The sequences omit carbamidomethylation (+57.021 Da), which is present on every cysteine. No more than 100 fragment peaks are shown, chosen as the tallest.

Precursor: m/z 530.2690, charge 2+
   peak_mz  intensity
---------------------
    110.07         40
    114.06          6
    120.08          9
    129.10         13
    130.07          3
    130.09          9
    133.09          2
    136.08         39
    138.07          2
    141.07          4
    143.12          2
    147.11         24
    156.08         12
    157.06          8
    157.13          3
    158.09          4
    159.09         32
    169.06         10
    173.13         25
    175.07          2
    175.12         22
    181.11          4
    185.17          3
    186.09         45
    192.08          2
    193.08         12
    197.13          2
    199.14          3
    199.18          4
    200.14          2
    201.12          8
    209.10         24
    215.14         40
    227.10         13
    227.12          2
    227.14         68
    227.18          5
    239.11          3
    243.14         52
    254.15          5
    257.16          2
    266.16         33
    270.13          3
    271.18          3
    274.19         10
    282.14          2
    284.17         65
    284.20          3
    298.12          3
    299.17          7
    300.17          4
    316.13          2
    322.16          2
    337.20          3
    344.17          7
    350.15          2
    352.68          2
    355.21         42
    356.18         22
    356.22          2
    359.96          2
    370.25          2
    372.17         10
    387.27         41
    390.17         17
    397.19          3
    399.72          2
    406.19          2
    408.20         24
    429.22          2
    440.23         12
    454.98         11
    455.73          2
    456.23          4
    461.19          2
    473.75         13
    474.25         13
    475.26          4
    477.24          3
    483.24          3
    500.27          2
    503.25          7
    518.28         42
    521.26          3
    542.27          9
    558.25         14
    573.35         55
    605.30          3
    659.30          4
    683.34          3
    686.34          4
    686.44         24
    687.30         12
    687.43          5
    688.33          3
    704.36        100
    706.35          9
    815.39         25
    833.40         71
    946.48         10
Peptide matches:
* [+42.0106]-ALEWYAHK (near certain)
Elemental formula: C51H70N12O13 | Monoisotopic mass: 1058.5185 Da | Intensity explained: 64% | Cleavages seen: 7 of 7 | Order not shown by the fragments: none
Ions assigned:
110.07 imm H
114.06 b_1
129.10 y_1-H2O
130.09 y_1-NH3
136.08 imm Y
147.11 y_1
159.09 imm W
181.11 int. AH-CO
199.14 a_2
209.10 int. AH
215.14 int. LE-CO
227.14 b_2
243.14 int. LE
266.16 y_2-H2O
284.17 y_2
298.12 int. EW-H2O
316.13 int. EW
322.16 int. WY-CO
337.20 y_3-H2O
344.17 y_5-NH3++
350.15 int. WY
352.68 y_5++
355.21 y_3
356.18 b_3
372.17 int. YAH
408.20 y_6-H2O++
429.22 int. LEW
473.75 y_7++
474.25 y_7++ 13C
518.28 y_4
521.26 precursor-H2O++
542.27 b_4
558.25 int. WYAH
704.36 y_5
815.39 y_6-H2O
833.40 y_6
946.48 y_7

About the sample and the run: Derived from Homo sapiens. Peptides were fragmented with HCD.